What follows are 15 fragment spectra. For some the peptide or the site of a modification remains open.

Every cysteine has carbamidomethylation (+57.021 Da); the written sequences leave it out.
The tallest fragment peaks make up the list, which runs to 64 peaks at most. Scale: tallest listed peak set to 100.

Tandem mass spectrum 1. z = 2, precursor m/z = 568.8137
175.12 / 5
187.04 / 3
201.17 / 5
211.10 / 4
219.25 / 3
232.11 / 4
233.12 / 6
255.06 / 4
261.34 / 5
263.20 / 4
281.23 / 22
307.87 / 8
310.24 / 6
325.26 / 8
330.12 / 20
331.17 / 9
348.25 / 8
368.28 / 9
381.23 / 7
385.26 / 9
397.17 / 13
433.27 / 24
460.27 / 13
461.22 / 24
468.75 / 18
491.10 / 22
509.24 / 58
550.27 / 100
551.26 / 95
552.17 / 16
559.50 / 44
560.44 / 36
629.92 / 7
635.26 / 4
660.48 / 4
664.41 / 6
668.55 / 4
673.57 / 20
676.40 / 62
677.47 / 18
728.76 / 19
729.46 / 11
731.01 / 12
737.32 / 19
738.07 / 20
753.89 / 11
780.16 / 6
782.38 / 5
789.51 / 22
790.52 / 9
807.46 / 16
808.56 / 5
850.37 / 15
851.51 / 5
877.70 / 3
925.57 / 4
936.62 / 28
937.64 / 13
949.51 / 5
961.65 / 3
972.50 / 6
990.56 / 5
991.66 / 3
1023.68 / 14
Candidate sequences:
  LSFISEGE[+14.0157]IK | 90%
Molecular formula: C52H85N11O17 | Calculated mass: 1135.6125 Da | Cleavages seen: 6 of 9 | From protein: LINE-1 retrotransposable element ORF1 protein (L1RE1, Q9UN81) | Residues: 286-295
Interpreted peaks:
* 201.17 = b2
* 348.25 = b3
* 385.26 = y3-H2O
* 433.27 = a4
* 460.27 = y4
* 461.22 = b4
* 468.75 = y8 2+
* 559.50 = precursor-H2O 2+
* 676.40 = y6
* 677.47 = b6
* 789.51 = y7
* 790.52 = y7 M+1
* 936.62 = y8
* 937.64 = y8 M+1
* 972.50 = b9-H2O
* 990.56 = b9
* 991.66 = b9 M+1
* 1023.68 = y9

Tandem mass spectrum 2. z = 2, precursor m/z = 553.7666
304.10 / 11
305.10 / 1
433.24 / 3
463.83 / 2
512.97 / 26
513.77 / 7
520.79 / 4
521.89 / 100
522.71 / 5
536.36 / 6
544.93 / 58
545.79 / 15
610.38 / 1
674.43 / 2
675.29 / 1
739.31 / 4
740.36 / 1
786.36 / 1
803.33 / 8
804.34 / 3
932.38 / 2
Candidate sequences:
  QRM[+15.9949]LEEER | 90%
Molecular formula: C43H75N15O17S | Calculated mass: 1105.5186 Da | Cleavages seen: 3 of 7
Interpreted peaks:
* 304.10 = y2
* 433.24 = y3
* 544.93 = precursor-H2O 2+
* 803.33 = b6
* 932.38 = b7

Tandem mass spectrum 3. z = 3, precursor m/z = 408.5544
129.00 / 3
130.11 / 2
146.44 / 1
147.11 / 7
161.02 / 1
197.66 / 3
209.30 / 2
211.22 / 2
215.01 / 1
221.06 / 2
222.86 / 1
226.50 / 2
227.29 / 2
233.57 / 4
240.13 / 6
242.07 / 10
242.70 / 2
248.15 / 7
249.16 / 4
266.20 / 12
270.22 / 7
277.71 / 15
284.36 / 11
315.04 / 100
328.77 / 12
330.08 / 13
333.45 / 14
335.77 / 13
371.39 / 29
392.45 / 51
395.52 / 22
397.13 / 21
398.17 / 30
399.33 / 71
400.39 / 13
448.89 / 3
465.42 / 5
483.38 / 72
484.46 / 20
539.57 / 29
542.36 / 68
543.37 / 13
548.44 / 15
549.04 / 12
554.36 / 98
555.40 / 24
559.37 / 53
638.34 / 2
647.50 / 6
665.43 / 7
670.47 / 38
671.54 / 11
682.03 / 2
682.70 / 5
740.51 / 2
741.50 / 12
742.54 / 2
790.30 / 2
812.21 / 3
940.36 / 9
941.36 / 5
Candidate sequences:
  RLEE[+14.0157]QAAQHK | 85%
Molecular formula: C51H86N18O17 | Calculated mass: 1222.6418 Da | Cleavages seen: 7 of 9 | From protein: Plectin (PLEC, Q15149) | Residues: 2016-2025
Interpreted peaks:
* 147.11 = y1
* 266.20 = y2-H2O
* 270.22 = b2
* 277.71 = y5 2+
* 284.36 = y2
* 335.77 = b5 2+
* 371.39 = b6 2+ or a3
* 399.33 = b3
* 400.39 = b3 M+1
* 465.42 = y4-H2O
* 483.38 = y4
* 484.46 = y4 M+1
* 539.57 = b9 2+
* 542.36 = b4
* 543.37 = b4 M+1
* 554.36 = y5
* 555.40 = y5 M+1
* 665.43 = y6-NH3
* 670.47 = b5
* 671.54 = b5 M+1
* 741.50 = b6
* 742.54 = b6 M+1

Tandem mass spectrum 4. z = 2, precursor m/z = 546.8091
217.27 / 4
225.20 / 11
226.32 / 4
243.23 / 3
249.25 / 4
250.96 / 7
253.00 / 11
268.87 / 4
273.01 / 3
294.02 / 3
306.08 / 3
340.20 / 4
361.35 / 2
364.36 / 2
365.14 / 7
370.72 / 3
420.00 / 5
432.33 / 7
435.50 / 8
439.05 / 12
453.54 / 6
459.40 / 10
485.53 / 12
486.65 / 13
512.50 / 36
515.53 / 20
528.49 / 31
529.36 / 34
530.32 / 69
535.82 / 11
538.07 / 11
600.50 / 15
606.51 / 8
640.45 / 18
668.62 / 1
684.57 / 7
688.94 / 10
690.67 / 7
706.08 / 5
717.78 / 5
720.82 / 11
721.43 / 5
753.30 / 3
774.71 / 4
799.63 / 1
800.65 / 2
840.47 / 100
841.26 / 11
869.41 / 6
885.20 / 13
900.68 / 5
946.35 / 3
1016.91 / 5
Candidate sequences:
  [+26.0157]-LISLFQAM[+15.9949]K | 90%
Calculated mass: 1091.6049 Da | Cleavages seen: 6 of 8 | From protein: Plectin (PLEC, Q15149) | Residues: 4159-4167
Interpreted peaks:
* 225.20 = a2
* 253.00 = b2
* 294.02 = y2
* 340.20 = b3
* 365.14 = y3
* 435.50 = b4-H2O
* 453.54 = b4
* 538.07 = precursor-H2O 2+
* 600.50 = b5
* 640.45 = y5
* 799.63 = b7
* 840.47 = y7

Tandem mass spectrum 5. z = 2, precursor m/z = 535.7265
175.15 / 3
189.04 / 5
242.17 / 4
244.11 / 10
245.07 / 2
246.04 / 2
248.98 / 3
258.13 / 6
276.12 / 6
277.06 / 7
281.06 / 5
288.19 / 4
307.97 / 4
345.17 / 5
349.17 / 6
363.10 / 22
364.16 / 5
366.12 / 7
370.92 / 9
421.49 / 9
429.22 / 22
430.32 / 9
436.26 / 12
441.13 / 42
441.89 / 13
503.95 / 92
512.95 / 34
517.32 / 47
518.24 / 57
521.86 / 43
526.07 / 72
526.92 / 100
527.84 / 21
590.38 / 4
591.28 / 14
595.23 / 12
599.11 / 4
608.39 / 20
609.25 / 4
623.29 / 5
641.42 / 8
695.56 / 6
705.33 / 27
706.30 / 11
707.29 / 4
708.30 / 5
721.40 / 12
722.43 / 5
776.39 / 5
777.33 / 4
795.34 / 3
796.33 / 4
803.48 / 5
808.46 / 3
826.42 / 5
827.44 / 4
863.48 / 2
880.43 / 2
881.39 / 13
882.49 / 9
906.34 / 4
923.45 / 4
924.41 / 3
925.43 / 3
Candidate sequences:
  M[+15.9949]W[+31.9898]NDLSEK | 90%
Molecular formula: C44H67N11O18S | Calculated mass: 1069.4386 Da | Cleavages seen: 6 of 7 | From protein: Nucleolar transcription factor 1 (UBTF, P17480) | Residues: 444-451
Interpreted peaks:
* 258.13 = y2-H2O
* 276.12 = y2
* 345.17 = y3-H2O
* 363.10 = y3
* 364.16 = y3 M+1
* 366.12 = b2
* 526.92 = precursor-H2O 2+
* 591.28 = y5
* 595.23 = b4
* 705.33 = y6
* 706.30 = y6 M+1
* 708.30 = b5
* 795.34 = b6
* 923.45 = y7

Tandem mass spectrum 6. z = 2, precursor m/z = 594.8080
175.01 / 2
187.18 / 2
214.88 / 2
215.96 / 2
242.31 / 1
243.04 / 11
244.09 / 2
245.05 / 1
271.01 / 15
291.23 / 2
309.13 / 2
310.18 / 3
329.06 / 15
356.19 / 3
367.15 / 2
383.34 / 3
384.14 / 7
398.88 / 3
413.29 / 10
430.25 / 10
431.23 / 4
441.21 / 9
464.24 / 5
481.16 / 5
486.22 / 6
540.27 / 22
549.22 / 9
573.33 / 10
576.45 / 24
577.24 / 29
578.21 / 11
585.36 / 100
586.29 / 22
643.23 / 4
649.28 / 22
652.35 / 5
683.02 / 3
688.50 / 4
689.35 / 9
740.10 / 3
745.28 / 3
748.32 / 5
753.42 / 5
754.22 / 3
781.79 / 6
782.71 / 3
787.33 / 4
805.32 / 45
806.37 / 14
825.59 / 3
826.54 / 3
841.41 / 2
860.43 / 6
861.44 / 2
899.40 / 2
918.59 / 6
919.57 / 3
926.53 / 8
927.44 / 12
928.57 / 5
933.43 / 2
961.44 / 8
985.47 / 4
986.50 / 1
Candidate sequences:
  [+42.0106]-DIIGVAETGSGK | 85%
Molecular formula: C50H85N13O20 | Calculated mass: 1187.6034 Da | Cleavages seen: 8 of 11 | From protein: Probable ATP-dependent RNA helicase DDX23 (DDX23, Q9BUQ8) | Residues: 430-441
Interpreted peaks:
* 243.04 = a2
* 271.01 = b2
* 291.23 = y3
* 356.19 = a3
* 384.14 = b3
* 413.29 = a4
* 441.21 = b4
* 540.27 = b5
* 578.21 = y6
* 585.36 = precursor-H2O 2+
* 649.28 = y7
* 748.32 = y8
* 787.33 = y9-H2O
* 805.32 = y9
* 806.37 = y9 M+1
* 841.41 = b8
* 985.47 = b10
* 986.50 = b10 M+1

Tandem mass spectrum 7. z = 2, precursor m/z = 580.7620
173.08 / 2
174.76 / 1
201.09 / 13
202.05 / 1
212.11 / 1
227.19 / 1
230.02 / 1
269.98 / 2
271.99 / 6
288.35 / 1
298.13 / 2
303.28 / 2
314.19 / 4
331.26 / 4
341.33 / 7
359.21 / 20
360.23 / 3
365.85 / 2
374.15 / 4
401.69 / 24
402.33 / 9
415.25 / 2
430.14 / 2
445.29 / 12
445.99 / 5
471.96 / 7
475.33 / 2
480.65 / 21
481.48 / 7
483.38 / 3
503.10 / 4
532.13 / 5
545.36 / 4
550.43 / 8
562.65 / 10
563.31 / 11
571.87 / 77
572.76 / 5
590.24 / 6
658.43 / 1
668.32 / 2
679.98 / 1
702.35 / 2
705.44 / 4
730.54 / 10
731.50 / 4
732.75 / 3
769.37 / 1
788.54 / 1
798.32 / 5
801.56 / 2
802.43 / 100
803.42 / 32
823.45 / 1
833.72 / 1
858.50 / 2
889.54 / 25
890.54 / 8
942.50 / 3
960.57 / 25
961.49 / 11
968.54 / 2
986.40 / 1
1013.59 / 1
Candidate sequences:
  AEASPN[+0.9840]DTAGAR | 98%
Molecular formula: C45H73N15O21 | Calculated mass: 1159.5105 Da | Cleavages seen: 9 of 11 | From protein: Protein capicua homolog (CIC, Q96RK0) | Residues: 1606-1617
Interpreted peaks:
* 173.08 = a2
* 201.09 = b2
* 271.99 = b3
* 303.28 = y3
* 331.26 = a4
* 341.33 = b4-H2O
* 359.21 = b4
* 360.23 = b4 M+1
* 374.15 = y4
* 401.69 = y8 2+
* 445.29 = y9 2+
* 475.33 = y5
* 480.65 = y10 2+
* 545.36 = y11 2+
* 571.87 = precursor-H2O 2+
* 590.24 = y6
* 705.44 = y7
* 802.43 = y8
* 803.42 = y8 M+1
* 858.50 = b9
* 889.54 = y9
* 890.54 = y9 M+1
* 942.50 = y10-H2O
* 960.57 = y10
* 961.49 = y10 M+1

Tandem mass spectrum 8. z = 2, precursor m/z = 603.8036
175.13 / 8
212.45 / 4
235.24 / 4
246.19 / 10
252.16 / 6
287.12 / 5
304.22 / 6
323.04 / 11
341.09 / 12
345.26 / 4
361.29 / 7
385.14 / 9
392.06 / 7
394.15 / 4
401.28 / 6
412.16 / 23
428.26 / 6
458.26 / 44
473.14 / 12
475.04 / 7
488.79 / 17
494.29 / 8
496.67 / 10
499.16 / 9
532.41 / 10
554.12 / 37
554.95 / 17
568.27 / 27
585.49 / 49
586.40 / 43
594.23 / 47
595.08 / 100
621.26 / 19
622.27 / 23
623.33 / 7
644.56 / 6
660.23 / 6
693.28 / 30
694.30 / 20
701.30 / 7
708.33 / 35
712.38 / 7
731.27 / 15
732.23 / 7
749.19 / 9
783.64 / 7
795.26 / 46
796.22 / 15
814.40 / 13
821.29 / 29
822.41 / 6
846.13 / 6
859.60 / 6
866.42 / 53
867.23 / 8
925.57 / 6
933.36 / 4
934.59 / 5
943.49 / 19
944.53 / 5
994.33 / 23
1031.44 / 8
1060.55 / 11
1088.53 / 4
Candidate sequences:
  [+26.0157]-VSQASSYPDVK | 65%
Interpreted peaks:
* 246.19 = y2
* 323.04 = b3-H2O
* 341.09 = b3
* 361.29 = y3
* 394.15 = b4-H2O
* 412.16 = b4
* 458.26 = y4
* 488.79 = y9-H2O 2+
* 499.16 = b5
* 532.41 = y10-H2O 2+
* 568.27 = b6-H2O
* 595.08 = precursor-H2O 2+
* 621.26 = y5
* 708.33 = y6
* 731.27 = b7-H2O
* 749.19 = b7
* 795.26 = y7
* 796.22 = y7 M+1
* 866.42 = y8
* 867.23 = y8 M+1
* 933.36 = a9
* 994.33 = y9
* 1060.55 = b10

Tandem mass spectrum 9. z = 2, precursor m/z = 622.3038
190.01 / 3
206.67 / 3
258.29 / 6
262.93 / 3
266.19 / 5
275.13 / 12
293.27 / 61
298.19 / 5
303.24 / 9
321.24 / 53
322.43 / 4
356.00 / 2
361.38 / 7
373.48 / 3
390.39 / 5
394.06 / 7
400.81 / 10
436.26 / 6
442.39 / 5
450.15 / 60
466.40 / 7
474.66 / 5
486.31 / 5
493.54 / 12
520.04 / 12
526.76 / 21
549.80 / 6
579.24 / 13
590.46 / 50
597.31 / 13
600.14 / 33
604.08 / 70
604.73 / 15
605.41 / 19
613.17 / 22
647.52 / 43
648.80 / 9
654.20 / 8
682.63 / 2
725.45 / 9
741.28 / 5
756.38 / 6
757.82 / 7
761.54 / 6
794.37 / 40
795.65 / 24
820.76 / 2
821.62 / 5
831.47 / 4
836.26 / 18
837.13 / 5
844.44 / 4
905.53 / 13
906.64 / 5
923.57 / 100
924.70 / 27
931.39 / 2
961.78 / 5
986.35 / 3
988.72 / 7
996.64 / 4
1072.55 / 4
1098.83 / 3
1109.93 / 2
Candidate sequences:
  [+26.0157]-FFEFGSLDQK | 80%
Interpreted peaks:
* 258.29 = y2-NH3
* 275.13 = y2
* 293.27 = a2
* 303.24 = b2-H2O
* 321.24 = b2
* 390.39 = y3
* 450.15 = b3
* 486.31 = y4-NH3
* 526.76 = y9-H2O 2+
* 579.24 = b4-H2O
* 590.46 = y5
* 597.31 = b4
* 613.17 = precursor-H2O 2+
* 647.52 = y6
* 654.20 = b5
* 741.28 = b6
* 794.37 = y7
* 836.26 = b7-H2O
* 837.13 = b7-H2O M+1
* 905.53 = y8-H2O
* 906.64 = y8-H2O M+1
* 923.57 = y8
* 924.70 = y8 M+1

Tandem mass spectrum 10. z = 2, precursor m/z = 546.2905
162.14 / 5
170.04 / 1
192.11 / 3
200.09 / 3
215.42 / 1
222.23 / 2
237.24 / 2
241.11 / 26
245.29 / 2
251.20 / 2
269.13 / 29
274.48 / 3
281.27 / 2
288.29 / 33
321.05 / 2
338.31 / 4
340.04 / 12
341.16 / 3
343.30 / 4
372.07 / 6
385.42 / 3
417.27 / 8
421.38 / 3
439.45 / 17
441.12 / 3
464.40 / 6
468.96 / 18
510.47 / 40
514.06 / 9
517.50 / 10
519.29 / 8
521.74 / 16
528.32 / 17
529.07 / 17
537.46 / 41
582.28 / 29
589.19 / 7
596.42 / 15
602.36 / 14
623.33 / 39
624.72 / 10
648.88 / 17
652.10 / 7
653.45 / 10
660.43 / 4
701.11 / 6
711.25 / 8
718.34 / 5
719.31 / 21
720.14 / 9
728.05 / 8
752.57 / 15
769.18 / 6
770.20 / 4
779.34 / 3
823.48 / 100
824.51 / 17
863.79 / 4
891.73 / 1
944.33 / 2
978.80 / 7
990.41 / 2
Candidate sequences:
  [+26.0157]-LEAEIATYR | 85%
Calculated mass: 1090.5659 Da | Cleavages seen: 6 of 8 | From protein: Keratin, type I cytoskeletal 18 (KRT18, P05783) | Residues: 373-381
Interpreted peaks:
* 241.11 = a2
* 251.20 = b2-H2O
* 269.13 = b2
* 338.31 = y2
* 340.04 = b3
* 421.38 = y3-H2O
* 439.45 = y3
* 510.47 = y4
* 537.46 = precursor-H2O 2+
* 582.28 = b5
* 623.33 = y5
* 653.45 = b6
* 752.57 = y6
* 823.48 = y7
* 824.51 = y7 M+1

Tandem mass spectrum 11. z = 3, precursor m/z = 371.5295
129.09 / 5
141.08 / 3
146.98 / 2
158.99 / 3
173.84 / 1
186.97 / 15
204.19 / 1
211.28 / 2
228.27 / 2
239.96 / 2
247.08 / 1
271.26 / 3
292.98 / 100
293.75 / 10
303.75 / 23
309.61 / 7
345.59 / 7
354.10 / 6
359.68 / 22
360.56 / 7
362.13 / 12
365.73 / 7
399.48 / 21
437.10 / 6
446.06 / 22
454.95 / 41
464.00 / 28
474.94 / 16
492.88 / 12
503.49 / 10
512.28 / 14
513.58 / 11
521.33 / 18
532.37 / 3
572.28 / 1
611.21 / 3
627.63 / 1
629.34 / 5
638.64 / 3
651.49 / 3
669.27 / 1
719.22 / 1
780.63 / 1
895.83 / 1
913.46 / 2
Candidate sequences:
  ADEKKFW[+3.9949]GK | 90%
Molecular formula: C51H77N13O15 | Calculated mass: 1111.5662 Da | Cleavages seen: 5 of 8 | From protein: Albumin (ALB, P02769) | Residues: 152-160
Interpreted peaks:
* 129.09 = y1-H2O
* 146.98 = y1
* 158.99 = a2
* 186.97 = b2
* 271.26 = y4 2+
* 309.61 = y7 3+
* 365.73 = precursor-H2O 3+
* 399.48 = y6 2+
* 454.95 = b7 2+ or y7-H2O 2+
* 464.00 = y7 2+
* 474.94 = b8-H2O 2+
* 512.28 = y8-H2O 2+
* 521.33 = y8 2+
* 572.28 = b5

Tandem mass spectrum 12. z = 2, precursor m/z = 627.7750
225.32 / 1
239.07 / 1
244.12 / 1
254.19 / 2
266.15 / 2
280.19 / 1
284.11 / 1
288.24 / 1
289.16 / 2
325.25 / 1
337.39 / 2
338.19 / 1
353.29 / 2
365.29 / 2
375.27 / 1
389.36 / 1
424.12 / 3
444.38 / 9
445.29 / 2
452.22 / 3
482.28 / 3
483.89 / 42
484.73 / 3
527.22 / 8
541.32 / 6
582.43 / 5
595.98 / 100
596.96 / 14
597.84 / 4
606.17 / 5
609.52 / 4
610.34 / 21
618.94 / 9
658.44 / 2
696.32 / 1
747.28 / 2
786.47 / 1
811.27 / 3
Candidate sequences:
  [+26.0157]-M[+15.9949]DYEDDRLR | 90%
Calculated mass: 1253.5347 Da | Cleavages seen: 3 of 8 | From protein: Matrin-3 (MATR3, P43243) | Residues: 217-225
Interpreted peaks:
* 424.12 = a3
* 444.38 = y3
* 445.29 = y3 M+1
* 452.22 = b3
* 483.89 = y7 2+
* 618.94 = precursor-H2O 2+
* 811.27 = b6

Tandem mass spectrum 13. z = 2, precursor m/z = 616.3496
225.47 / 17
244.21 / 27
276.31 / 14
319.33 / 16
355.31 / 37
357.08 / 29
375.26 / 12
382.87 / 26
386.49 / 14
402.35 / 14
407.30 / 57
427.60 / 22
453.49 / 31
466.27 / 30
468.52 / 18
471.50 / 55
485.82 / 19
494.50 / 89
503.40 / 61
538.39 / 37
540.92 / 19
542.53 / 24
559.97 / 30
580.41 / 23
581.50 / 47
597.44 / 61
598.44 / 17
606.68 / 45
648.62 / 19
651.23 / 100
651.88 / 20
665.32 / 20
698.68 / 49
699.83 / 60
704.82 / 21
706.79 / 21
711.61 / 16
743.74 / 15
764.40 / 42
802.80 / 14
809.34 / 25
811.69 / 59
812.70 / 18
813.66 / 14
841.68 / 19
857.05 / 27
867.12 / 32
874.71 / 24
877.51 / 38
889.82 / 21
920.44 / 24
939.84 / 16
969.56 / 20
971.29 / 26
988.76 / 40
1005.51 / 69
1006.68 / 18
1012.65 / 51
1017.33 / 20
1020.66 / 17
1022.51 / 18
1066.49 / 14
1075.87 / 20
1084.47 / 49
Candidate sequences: no confident match

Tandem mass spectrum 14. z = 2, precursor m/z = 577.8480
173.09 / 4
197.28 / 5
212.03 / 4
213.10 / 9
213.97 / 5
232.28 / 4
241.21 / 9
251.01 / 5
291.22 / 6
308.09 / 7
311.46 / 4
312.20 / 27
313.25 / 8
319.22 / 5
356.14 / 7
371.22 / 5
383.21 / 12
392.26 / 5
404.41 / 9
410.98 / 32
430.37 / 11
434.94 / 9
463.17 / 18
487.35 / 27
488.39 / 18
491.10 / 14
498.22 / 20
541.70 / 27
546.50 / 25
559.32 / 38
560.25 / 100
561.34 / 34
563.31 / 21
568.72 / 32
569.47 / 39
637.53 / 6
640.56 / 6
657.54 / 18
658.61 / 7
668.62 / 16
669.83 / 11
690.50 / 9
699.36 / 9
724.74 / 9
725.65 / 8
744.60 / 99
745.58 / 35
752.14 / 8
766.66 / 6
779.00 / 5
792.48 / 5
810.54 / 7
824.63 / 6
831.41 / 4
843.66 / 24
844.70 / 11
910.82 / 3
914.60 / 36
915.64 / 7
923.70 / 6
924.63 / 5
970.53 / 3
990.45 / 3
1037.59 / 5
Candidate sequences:
  [+26.0157]-TLAVSGLGVVGR | 80%
Interpreted peaks:
* 213.10 = a2
* 232.28 = y2
* 241.21 = b2
* 312.20 = b3
* 383.21 = a4
* 430.37 = y4
* 487.35 = y5
* 498.22 = b5
* 568.72 = precursor-H2O 2+
* 657.54 = y7
* 658.61 = y7 M+1
* 668.62 = b7
* 744.60 = y8
* 745.58 = y8 M+1
* 824.63 = b9
* 843.66 = y9
* 844.70 = y9 M+1
* 914.60 = y10
* 915.64 = y10 M+1
* 923.70 = b10

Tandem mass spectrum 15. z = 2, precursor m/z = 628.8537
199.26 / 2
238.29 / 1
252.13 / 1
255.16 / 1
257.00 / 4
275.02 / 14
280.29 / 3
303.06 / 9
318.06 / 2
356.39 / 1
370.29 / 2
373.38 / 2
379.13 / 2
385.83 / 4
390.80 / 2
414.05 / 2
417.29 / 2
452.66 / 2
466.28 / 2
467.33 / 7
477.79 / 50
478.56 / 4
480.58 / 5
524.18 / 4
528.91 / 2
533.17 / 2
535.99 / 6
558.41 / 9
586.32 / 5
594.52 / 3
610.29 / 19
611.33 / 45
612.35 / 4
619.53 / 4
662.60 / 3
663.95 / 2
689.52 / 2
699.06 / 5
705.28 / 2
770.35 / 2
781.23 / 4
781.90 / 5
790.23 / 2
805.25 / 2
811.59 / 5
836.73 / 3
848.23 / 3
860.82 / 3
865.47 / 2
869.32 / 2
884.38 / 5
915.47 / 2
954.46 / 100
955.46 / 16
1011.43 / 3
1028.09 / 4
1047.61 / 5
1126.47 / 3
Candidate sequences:
  [+26.0157]-LYPEGLAQLAR | 85%
Calculated mass: 1255.6925 Da | Cleavages seen: 5 of 10 | From protein: V-type proton ATPase subunit d 1 (ATP6V0D1, P61421) | Residues: 247-257
Interpreted peaks:
* 275.02 = a2
* 303.06 = b2
* 477.79 = y9 2+
* 558.41 = y5
* 586.32 = b5
* 770.35 = b7
* 954.46 = y9
* 955.46 = y9 M+1
* 1011.43 = b9

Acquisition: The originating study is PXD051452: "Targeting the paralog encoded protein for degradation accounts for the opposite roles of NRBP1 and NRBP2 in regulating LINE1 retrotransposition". The specimen is from Homo sapiens. The study asks how the paralogous pseudokinases NRBP1 and NRBP2 regulate LINE1 retrotransposition. Endogenous NRBP1/2 was immunoprecipitated from MCF-7 cells with an antibody recognising both proteins and compared with a normal rabbit IgG control, in three replicates, to define the interactome. The protein sample was treated with trypsin for digestion. The fragment scans are low resolution (about ±0.5 m/z).